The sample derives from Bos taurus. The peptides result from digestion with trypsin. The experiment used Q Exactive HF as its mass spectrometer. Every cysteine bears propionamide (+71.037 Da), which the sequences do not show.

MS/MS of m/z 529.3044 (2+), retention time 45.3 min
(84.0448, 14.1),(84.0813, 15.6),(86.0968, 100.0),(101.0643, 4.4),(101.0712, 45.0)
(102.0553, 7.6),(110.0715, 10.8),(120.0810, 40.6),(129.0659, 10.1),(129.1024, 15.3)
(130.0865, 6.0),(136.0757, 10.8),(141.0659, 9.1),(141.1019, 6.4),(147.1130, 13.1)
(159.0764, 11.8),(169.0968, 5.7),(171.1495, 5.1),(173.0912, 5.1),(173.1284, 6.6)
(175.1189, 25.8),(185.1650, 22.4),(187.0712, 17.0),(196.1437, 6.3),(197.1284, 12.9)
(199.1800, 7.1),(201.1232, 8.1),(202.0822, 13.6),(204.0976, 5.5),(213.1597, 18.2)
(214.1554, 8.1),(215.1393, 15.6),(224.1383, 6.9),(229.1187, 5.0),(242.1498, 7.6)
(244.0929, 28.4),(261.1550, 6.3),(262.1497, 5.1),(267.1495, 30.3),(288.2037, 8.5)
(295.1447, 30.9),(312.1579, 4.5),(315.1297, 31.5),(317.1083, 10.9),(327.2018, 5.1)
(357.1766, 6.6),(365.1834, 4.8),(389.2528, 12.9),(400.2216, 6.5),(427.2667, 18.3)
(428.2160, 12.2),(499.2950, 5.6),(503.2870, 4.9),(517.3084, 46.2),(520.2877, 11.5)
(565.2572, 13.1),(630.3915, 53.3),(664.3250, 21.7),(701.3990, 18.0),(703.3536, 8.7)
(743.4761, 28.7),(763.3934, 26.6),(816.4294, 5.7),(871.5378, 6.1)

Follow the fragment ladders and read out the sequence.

The precursor ion at m/z 529.3044 carries charge 2+, so its neutral mass is 1056.594 Da.

Series: y; read from: C-terminus; start: water plus a proton (19.018):
y1 175.1189: +156.1011 = R
y2 288.2037: +113.0848 = L/I
y3 389.2528: +101.0491 = T
y4 517.3084: +128.0556 = Q
y5 630.3915: +113.0831 = L/I
y6 743.4761: +113.0846 = L/I
y7 871.5378: +128.0617 = Q
What remains between the final y ion and the whole peptide (MH+)? 186.06 = a gap, perhaps W, or A + D, or E + G

Series: b; read from: N-terminus; start: a proton (1.007):
b? 187.0712: +186.0639 = a gap, perhaps W, or A + D, or E + G
b? 315.1297: +128.0585 = Q
b? 428.2160: +113.0863 = L/I

Partial sequence: [186.0639 Da]QLLQTLR. Mass does not tell L from I, so L stands for either.

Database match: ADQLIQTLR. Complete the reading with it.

186.0639 = AD (calculated 186.064)
Calculated mass 1056.593 Da; observed 1056.594 Da.

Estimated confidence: 0.99
Fragment assignments: Q-NH3 immonium = 84.04 | L/I immonium = 86.10 | Q immonium = 101.07 | a2 = 159.08 | y1 = 175.12 | b2 = 187.07 | y2 = 288.20 | b3 = 315.13 | DQL internal = 357.18 | y3 = 389.25 | a4 = 400.22 | y7-H2O 2+ = 427.27 | b4 = 428.22 | y4-H2O = 499.30 | y4 = 517.31 | y5 = 630.39 | y6 = 743.48 | y7 = 871.54